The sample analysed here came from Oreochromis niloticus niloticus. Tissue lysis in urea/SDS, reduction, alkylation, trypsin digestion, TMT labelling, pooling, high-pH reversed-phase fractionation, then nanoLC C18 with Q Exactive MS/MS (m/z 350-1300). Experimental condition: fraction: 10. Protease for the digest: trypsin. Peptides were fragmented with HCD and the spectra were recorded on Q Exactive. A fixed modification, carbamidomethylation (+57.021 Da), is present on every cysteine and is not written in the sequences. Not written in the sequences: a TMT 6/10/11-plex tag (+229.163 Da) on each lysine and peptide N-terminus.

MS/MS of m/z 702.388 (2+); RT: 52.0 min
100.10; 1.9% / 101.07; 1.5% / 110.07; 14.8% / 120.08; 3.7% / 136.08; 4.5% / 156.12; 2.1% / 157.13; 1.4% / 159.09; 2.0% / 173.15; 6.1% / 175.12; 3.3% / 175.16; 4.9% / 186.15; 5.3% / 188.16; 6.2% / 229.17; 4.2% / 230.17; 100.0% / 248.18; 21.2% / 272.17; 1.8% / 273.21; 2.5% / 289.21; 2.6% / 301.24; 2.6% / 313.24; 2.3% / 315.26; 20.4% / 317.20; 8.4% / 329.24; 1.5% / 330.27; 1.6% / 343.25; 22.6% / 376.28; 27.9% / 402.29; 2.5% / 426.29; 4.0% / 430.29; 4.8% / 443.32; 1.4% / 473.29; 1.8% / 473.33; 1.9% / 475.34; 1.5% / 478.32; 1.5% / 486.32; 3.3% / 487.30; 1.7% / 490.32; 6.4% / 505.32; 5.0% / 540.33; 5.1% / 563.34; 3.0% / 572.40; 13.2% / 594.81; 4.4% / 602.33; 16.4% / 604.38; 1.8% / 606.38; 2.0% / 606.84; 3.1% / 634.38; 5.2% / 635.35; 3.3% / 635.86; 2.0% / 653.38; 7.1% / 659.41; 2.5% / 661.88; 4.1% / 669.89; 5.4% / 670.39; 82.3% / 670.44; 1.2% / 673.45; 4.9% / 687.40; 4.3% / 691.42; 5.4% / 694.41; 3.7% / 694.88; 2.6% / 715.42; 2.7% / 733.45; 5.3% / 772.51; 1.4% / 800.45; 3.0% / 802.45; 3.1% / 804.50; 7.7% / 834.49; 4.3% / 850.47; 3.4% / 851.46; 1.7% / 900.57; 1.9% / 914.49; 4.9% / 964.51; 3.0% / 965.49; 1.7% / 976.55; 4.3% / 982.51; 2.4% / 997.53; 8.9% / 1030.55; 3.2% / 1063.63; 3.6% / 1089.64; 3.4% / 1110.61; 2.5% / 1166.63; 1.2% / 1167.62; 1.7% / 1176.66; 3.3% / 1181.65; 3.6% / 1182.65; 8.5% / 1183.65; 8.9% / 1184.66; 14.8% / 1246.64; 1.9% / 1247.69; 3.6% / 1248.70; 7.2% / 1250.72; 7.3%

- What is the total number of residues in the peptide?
  Its length is 7 residues.

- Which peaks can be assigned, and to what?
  [(376.28, "y1"), (490.32, "y2"), (653.38, "y3"), (800.45, "y4"), (914.49, "y5"), (343.25, "b1"), (473.29, "y2-NH3"), (997.53, "y6-CH4SO"), (426.29, "b2-CH4SO"), (540.33, "b3-CH4SO"), (687.40, "b4-CH4SO"), (850.47, "b5-CH4SO"), (964.51, "b6-CH4SO"), (315.26, "a1"), (670.39, "prec-CH4SO++"), (120.08, "imm F"), (136.08, "imm Y"), (230.17, "whole tag")]

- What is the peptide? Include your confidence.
  LM[Oxidation]NFYNK, 0.99

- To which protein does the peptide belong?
  Apolipoprotein A-II (apoa2, I3KGV0), residues 54 to 60; the same sequence is also encoded elsewhere (other genes: 1).

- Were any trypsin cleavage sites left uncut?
  Zero.

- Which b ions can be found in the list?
  b1.